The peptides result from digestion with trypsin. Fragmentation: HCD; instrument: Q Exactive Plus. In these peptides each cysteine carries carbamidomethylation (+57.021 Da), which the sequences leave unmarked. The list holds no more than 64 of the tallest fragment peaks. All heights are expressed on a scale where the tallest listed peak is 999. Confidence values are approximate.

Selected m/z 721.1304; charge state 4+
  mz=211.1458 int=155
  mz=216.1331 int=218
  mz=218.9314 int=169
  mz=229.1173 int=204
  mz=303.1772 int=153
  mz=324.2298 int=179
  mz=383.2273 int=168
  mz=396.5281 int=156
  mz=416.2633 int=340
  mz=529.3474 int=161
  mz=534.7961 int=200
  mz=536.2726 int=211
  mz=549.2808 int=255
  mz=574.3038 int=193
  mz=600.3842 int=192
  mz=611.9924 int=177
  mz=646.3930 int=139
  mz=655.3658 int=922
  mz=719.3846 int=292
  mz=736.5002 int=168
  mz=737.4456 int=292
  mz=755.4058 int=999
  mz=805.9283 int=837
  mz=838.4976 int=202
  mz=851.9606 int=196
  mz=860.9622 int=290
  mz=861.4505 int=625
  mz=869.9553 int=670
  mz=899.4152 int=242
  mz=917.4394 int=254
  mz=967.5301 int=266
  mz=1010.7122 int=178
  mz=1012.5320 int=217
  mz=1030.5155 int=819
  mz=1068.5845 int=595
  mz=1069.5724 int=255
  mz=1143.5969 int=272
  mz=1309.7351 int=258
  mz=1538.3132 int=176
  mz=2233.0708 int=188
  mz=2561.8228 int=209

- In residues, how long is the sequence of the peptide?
  Residue count: 27.

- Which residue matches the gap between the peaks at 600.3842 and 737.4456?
  The gap is 137.0614, which matches histidine (H), residue mass 137.0589.

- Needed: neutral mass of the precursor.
  Neutral mass = 4 × (m/z − 1.00728) = 2880.492 Da.

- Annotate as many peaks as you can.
  y2 +QR at 303.1772; y3 +L at 416.2633; y4 +I at 529.3474; y5 +A at 600.3842; y6 +H at 737.4456; y7 +T at 838.4976; y8 +E at 967.5301; y9 +T at 1068.5845; y9^2 at 534.7961; y12 +GAL at 1309.7351; y12^2 at 655.3658; y14^2 +AE at 755.4058; y15^2 +T at 805.9283; y16^2 +Q at 869.9553; b2 +SK at 216.1331; b9 at 917.4394; b10 +L at 1030.5155; b11 +I at 1143.5969; y16-H2O^2 at 860.9622; y16-NH3^2 at 861.4505; b9-H2O at 899.4152

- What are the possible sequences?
  - SKNSQDGISLIQTAEGALTETHAILQR - confident, 99%